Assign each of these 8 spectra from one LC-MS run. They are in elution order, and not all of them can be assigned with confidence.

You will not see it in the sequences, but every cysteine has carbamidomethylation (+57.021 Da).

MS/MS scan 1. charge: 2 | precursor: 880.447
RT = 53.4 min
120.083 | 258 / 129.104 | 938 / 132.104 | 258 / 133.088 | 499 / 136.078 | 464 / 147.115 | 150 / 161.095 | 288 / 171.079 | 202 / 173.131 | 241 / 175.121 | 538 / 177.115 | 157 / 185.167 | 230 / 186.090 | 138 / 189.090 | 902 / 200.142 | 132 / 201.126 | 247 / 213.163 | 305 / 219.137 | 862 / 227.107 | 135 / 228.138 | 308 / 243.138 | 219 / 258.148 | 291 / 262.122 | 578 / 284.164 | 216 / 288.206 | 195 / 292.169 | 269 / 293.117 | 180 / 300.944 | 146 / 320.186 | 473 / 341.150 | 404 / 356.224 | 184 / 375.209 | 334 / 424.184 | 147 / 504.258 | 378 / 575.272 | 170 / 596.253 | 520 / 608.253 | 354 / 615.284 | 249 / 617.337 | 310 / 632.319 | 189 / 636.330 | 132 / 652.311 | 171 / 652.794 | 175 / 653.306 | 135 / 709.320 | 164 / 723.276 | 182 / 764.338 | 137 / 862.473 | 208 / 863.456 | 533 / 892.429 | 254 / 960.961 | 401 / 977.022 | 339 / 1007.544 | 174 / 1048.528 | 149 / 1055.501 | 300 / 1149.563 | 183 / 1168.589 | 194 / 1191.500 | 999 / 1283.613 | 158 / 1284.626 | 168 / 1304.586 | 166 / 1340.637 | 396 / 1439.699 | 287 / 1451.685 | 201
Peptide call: KYPENPYYLDGVTSI selected as M+1 (99%)
Annotation: [(132.104, "y1"), (219.137, "y2"), (320.186, "y3"), (292.169, "b2"), (632.319, "b5"), (892.429, "b7"), (1055.501, "b8"), (1168.589, "b9"), (1283.613, "b10"), (1340.637, "b11"), (1439.699, "b12"), (201.126, "y2-H2O"), (615.284, "b5-NH3"), (258.148, "internal GVT"), (341.150, "internal PEN"), (652.311, "internal PYYLD"), (764.338, "internal PENPYY"), (136.078, "imm(Y)"), (1284.626, "b10 M+1")]

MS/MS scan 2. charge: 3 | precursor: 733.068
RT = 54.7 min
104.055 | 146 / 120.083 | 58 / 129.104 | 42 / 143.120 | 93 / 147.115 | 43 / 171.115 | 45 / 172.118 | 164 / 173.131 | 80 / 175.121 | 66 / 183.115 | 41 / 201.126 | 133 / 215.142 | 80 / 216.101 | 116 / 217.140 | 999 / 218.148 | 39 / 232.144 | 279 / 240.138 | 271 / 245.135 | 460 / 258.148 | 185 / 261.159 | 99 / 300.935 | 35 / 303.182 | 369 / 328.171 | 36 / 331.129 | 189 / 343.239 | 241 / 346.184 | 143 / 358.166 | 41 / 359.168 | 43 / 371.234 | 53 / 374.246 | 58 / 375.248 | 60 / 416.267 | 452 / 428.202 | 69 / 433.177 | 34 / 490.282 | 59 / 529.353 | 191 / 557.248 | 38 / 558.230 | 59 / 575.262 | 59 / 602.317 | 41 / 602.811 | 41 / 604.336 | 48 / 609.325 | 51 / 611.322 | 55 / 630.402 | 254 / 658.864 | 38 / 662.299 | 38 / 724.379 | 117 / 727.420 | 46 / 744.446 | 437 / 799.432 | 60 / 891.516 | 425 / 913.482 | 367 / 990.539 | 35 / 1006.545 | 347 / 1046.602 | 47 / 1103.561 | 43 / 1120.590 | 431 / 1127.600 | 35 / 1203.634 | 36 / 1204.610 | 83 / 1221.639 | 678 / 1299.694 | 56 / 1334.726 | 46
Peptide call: VTGIPMAQVATHCILGESLAK selected as M+1 (99%)
Annotation: [(147.115, "y1"), (604.336, "y6"), (990.539, "y9"), (1127.600, "y10"), (1299.694, "y12"), (799.432, "y15^2+"), (913.482, "y17^2+"), (201.126, "b2"), (258.148, "b3"), (371.234, "b4"), (129.104, "y1-H2O"), (183.115, "b2-H2O"), (240.138, "b3-H2O"), (173.131, "a2"), (343.239, "a4"), (104.055, "imm(M)")]

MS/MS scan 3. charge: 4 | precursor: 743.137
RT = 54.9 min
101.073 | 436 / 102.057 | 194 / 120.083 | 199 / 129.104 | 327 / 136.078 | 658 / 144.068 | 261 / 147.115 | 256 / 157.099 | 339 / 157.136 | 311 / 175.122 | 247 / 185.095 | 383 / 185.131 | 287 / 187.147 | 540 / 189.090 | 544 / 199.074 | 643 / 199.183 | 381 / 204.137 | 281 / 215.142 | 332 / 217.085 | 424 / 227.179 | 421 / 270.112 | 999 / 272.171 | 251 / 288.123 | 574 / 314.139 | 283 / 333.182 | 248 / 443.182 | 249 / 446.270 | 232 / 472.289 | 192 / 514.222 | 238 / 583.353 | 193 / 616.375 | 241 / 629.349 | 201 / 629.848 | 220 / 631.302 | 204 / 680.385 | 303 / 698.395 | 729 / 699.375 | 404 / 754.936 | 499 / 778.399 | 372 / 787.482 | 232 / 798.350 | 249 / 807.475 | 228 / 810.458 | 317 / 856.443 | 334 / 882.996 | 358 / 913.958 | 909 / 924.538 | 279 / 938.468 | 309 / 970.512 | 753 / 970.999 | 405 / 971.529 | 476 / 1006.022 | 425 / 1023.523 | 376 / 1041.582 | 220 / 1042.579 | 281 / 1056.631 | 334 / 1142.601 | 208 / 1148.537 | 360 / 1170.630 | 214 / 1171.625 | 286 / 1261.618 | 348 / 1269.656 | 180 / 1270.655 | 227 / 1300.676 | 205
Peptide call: EGYIDHTPYQGAQLTEAGLHEASILVR selected as M+1 (60%)
Annotation: [(175.122, "y1"), (787.482, "y7"), (924.538, "y8"), (583.353, "y11^2+"), (698.395, "y13^2+"), (754.936, "y14^2+"), (882.996, "y17^2+"), (810.458, "y15-NH3^2+"), (798.350, "b7-H2O"), (102.057, "a1"), (101.073, "imm(Q)"), (136.078, "imm(Y)")]

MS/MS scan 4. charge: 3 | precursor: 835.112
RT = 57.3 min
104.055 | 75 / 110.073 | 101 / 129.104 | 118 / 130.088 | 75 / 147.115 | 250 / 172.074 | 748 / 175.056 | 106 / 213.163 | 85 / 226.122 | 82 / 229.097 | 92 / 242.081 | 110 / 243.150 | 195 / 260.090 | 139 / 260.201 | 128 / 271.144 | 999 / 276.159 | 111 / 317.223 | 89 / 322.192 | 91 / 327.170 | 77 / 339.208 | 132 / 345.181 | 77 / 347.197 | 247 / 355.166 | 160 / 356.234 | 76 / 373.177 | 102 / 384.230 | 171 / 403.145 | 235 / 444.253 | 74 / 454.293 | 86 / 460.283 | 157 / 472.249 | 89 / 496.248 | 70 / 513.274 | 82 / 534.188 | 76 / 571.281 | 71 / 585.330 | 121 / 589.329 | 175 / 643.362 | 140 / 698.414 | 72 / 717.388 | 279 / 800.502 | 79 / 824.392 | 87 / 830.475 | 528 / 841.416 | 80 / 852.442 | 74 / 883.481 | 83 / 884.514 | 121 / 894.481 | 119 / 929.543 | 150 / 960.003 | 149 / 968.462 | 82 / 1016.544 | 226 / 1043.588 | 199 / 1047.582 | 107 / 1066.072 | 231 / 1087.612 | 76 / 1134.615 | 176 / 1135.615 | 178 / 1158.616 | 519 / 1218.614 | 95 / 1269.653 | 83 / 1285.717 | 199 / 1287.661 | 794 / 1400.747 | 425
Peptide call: N[Deamidated]GSIVLMHDIHPTTADGLEQILK (90%)
Annotation: [(147.115, "y1"), (260.201, "y2"), (800.502, "y7"), (1087.612, "y10"), (1285.717, "y12"), (643.362, "y12^2+"), (894.481, "y16^2+"), (960.003, "y17^2+"), (1016.544, "y18^2+"), (1066.072, "y19^2+"), (260.090, "b3"), (373.177, "b4"), (472.249, "b5"), (585.330, "b6"), (968.462, "b9"), (1218.614, "b11"), (129.104, "y1-H2O"), (130.088, "y1-NH3"), (242.081, "b3-H2O"), (355.166, "b4-H2O"), (345.181, "a4"), (444.253, "a5"), (104.055, "imm(M)"), (110.073, "imm(H)")]

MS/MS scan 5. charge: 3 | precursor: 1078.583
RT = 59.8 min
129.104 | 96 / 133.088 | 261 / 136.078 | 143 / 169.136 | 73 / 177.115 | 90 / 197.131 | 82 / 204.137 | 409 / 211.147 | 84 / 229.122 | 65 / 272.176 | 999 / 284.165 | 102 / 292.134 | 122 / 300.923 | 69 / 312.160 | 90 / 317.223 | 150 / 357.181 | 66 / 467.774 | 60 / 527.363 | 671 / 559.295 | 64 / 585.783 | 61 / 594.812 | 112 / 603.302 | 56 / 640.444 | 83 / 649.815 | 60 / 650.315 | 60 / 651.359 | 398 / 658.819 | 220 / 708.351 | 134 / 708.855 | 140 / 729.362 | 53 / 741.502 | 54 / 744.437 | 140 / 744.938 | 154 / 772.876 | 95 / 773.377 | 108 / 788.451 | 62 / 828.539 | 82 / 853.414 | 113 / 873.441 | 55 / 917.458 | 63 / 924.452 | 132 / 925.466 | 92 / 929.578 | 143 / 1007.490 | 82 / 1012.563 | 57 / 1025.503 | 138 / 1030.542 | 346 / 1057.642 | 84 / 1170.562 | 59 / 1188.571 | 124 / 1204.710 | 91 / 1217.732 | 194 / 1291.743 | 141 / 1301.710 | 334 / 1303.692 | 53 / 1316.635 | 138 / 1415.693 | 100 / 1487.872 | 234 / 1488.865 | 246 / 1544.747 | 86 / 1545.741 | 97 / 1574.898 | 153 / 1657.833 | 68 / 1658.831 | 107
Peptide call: TTEIGHDVATYQVEISPVSFQTSTLPLIGK selected as M+2 (99%)
Annotation: [(204.137, "y2"), (317.223, "y3"), (527.363, "y5"), (640.444, "y6"), (741.502, "y7"), (828.539, "y8"), (929.578, "y9"), (1057.642, "y10"), (1204.710, "y11"), (1291.743, "y12"), (1487.872, "y14"), (744.437, "y14^2+"), (1574.898, "y15"), (853.414, "b8"), (924.452, "b9"), (1025.503, "b10"), (1188.571, "b11"), (1316.635, "b12"), (658.819, "b12^2+"), (1415.693, "b13"), (708.351, "b13^2+"), (1544.747, "b14"), (772.876, "b14^2+"), (1657.833, "b15"), (129.104, "y1-H2O"), (1007.490, "b10-H2O"), (1170.562, "b11-H2O"), (585.783, "b11-H2O^2+"), (649.815, "b12-H2O^2+"), (169.136, "internal PV-CO"), (197.131, "internal PV"), (211.147, "internal LP"), (229.122, "internal VE"), (284.165, "internal SPV"), (292.134, "internal YQ"), (357.181, "internal QVE"), (559.295, "internal PVSFQ"), (136.078, "imm(Y)"), (650.315, "b12-H2O^2+ M+1"), (708.855, "b13^2+ M+1"), (744.938, "y14^2+ M+1"), (773.377, "b14^2+ M+1"), (1488.865, "y14 M+1"), (1545.741, "b14 M+1"), (1658.831, "b15 M+1")]

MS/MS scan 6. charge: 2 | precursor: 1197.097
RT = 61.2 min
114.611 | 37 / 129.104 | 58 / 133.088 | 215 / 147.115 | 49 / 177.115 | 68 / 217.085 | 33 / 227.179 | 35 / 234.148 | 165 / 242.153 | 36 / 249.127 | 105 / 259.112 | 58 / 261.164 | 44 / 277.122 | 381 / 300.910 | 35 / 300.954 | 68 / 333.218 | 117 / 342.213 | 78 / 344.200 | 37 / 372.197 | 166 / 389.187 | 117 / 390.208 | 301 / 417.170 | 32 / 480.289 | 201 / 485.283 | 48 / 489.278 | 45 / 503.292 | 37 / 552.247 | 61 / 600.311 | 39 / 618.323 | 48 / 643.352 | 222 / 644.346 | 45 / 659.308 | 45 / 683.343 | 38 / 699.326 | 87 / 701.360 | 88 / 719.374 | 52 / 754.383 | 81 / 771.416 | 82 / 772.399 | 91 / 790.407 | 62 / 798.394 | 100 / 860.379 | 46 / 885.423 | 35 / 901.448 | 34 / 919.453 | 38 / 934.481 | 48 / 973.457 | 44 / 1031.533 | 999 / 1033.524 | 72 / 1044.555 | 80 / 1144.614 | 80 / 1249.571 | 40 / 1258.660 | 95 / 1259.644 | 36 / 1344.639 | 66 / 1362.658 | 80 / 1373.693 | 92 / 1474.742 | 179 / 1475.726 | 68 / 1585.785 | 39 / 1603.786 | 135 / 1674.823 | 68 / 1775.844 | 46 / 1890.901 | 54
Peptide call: EFLLDTAETN[Deamidated]NIPYQYFVSK (60%); else EFLLDTAETNN[Deamidated]IPYQYFVSK (35%)
These differ only in where the modification sits.
Annotation, assuming the first: [(147.115, "y1"), (234.148, "y2"), (333.218, "y3"), (480.289, "y4"), (643.352, "y5"), (771.416, "y6"), (934.481, "y7"), (1031.533, "y8"), (1144.614, "y9"), (1258.660, "y10"), (1373.693, "y11"), (1474.742, "y12"), (1603.786, "y13"), (1674.823, "y14"), (1890.901, "y16"), (277.122, "b2"), (390.208, "b3"), (503.292, "b4"), (618.323, "b5"), (719.374, "b6"), (790.407, "b7"), (919.453, "b8"), (1249.571, "b11"), (1362.658, "b12"), (129.104, "y1-H2O"), (754.383, "y6-NH3"), (1585.785, "y13-H2O"), (259.112, "b2-H2O"), (372.197, "b3-H2O"), (485.283, "b4-H2O"), (600.311, "b5-H2O"), (701.360, "b6-H2O"), (772.399, "b7-H2O"), (901.448, "b8-H2O"), (1344.639, "b12-H2O"), (249.127, "a2"), (217.085, "internal DT"), (227.179, "internal LL"), (261.164, "internal FL"), (389.187, "internal PYQ"), (417.170, "internal DTAE"), (489.278, "internal FLLD"), (699.326, "internal PYQYF"), (798.394, "internal PYQYFV")]

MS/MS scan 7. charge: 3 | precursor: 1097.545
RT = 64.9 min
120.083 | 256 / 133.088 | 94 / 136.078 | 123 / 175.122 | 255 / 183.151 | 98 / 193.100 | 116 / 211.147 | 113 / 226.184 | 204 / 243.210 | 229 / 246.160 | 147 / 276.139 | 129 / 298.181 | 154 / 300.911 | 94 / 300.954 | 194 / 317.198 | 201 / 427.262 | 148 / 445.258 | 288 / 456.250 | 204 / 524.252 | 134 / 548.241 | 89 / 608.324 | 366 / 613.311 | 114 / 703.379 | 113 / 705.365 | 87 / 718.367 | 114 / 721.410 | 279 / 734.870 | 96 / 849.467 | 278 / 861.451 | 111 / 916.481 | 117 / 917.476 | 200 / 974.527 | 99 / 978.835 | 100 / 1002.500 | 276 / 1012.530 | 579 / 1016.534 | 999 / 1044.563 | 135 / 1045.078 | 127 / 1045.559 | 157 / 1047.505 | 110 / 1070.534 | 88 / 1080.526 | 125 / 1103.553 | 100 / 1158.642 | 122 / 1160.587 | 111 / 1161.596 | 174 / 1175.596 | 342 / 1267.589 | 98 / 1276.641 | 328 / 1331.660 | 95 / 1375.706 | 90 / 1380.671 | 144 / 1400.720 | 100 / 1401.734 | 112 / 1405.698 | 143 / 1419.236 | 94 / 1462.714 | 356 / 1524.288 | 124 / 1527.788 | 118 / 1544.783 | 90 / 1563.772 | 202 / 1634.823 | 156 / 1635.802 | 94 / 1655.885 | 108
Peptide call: GYPTEKPSMFELFQATGETYYQLYQAAR selected as M+1 (98%)
Annotation: [(175.122, "y1"), (246.160, "y2"), (317.198, "y3"), (445.258, "y4"), (608.324, "y5"), (721.410, "y6"), (849.467, "y7"), (1012.530, "y8"), (1175.596, "y9"), (1276.641, "y10"), (1405.698, "y11"), (1462.714, "y12"), (1563.772, "y13"), (1634.823, "y14"), (548.241, "b5"), (1267.589, "b11"), (1380.671, "b12"), (193.100, "a2"), (276.139, "internal FQ"), (456.250, "internal PTEK"), (120.083, "imm(F)"), (136.078, "imm(Y)")]

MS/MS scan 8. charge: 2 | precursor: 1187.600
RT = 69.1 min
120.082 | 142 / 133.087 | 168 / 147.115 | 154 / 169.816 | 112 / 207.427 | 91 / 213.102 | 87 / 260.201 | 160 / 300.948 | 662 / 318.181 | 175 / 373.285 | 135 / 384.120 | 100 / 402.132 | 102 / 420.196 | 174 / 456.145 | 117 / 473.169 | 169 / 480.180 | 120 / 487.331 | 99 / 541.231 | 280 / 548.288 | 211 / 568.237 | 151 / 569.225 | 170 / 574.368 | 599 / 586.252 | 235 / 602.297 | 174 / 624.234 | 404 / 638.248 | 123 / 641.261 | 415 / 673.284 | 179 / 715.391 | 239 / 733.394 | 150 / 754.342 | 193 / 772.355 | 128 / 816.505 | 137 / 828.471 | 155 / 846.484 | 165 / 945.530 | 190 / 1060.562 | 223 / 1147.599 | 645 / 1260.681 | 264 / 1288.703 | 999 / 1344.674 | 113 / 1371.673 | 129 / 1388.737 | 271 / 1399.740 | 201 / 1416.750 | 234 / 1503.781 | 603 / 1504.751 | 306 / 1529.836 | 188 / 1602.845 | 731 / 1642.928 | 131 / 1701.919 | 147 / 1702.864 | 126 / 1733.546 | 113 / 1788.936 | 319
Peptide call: GNDDALSVVDQLSDEEISNLLK (99%)
Annotation: [(147.115, "y1"), (260.201, "y2"), (373.285, "y3"), (487.331, "y4"), (574.368, "y5"), (816.505, "y7"), (945.530, "y8"), (1060.562, "y9"), (1147.599, "y10"), (1260.681, "y11"), (1388.737, "y12"), (1503.781, "y13"), (1602.845, "y14"), (1701.919, "y15"), (1788.936, "y16"), (402.132, "b4"), (473.169, "b5"), (586.252, "b6"), (673.284, "b7"), (772.355, "b8"), (384.120, "b4-H2O"), (456.145, "b5-NH3"), (568.237, "b6-H2O"), (569.225, "b6-NH3"), (754.342, "b8-H2O")]

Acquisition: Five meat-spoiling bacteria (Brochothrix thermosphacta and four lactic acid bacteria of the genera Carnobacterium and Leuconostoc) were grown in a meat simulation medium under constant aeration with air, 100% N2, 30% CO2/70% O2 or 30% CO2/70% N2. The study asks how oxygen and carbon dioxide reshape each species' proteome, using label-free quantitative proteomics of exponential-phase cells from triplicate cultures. Conditions of this sample: material: bacterial cells; medium: meat simulation medium; time: exponential growth phase. The digesting enzyme was trypsin. Instrument: Q Exactive HF-X; fragmentation: HCD.